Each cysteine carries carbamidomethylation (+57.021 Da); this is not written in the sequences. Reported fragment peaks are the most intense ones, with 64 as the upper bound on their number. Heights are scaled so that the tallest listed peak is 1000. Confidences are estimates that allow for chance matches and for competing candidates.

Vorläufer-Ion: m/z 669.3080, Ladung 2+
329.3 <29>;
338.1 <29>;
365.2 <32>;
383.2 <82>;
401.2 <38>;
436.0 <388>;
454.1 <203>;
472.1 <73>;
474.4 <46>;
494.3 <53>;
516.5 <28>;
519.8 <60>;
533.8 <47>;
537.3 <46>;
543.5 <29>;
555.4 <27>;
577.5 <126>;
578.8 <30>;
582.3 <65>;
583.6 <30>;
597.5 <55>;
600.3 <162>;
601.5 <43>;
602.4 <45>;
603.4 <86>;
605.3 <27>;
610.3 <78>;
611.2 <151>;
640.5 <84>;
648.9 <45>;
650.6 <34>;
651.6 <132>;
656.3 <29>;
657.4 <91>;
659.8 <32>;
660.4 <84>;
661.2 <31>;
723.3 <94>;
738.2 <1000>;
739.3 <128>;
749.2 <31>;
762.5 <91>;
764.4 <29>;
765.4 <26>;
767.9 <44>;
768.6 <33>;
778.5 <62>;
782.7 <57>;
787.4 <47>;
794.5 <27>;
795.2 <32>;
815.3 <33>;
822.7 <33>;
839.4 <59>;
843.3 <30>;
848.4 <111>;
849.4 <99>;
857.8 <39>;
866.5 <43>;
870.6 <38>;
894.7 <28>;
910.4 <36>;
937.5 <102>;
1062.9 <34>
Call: EGLTAQPS(ph)GLER [near certain, 99%]
Modified residues: phosphorylation on S8 | Formula: C52H89N16O23P | Calculated monoisotopic mass: 1336.6024 Da | Precursor mass error: -0.7 ppm | Matched intensity: 45% | Bonds covered: 4 of 11 | Measured neutral mass: 1336.601 Da
Peak annotations:
383.2	b4-H2O
401.2	b4
454.1	b5-H2O
472.1	b5
474.4	y4
582.3	b6-H2O
600.3	b6
601.5	b6 isotope
640.5	y6-H3PO4
660.4	precursor-H2O++
738.2	y6
739.3	y6 isotope
839.4	y8-H3PO4
848.4	y7-H2O
937.5	y8

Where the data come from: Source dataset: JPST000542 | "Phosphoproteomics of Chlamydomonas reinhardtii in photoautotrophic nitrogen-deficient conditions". The sample: organism: Chlamydomonas reinhardtii; material: cells; genotype: wild type; medium: photoautotrophic, nitrogen-deficient, air with 5% CO2. Digest: trypsin. The instrument used was LTQ Orbitrap. MS2 resolution: low (0.5 m/z tolerance).